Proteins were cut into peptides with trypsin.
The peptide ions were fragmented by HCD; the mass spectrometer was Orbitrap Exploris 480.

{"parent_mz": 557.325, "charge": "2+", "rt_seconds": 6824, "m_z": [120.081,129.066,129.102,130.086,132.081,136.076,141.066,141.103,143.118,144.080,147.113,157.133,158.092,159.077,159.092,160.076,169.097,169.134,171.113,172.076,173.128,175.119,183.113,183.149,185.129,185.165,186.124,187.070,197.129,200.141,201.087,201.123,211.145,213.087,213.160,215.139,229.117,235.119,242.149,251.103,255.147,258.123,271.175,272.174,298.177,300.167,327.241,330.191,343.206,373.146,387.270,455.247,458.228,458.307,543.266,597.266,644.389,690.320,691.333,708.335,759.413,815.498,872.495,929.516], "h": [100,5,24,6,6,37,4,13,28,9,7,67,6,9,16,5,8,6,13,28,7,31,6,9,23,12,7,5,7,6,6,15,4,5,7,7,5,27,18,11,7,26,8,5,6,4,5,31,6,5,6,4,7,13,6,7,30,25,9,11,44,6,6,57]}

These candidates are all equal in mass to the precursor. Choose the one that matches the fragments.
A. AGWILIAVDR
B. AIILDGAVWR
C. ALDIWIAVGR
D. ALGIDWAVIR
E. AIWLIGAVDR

Choice D (ALGIDWAVIR). b and y ions matched: 2 for A, 3 for B, 3 for C, 9 for D and 3 for E.

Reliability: 0.99
Annotated peaks: 157.133: a2, 158.092: y1-NH3, 159.092: W immonium, 175.119: y1, 185.129: b2, 242.149: b3, 271.175: y2-NH3, 387.270: y3, 458.307: y4, 644.389: y5, 759.413: y6, 872.495: y7, 929.516: y8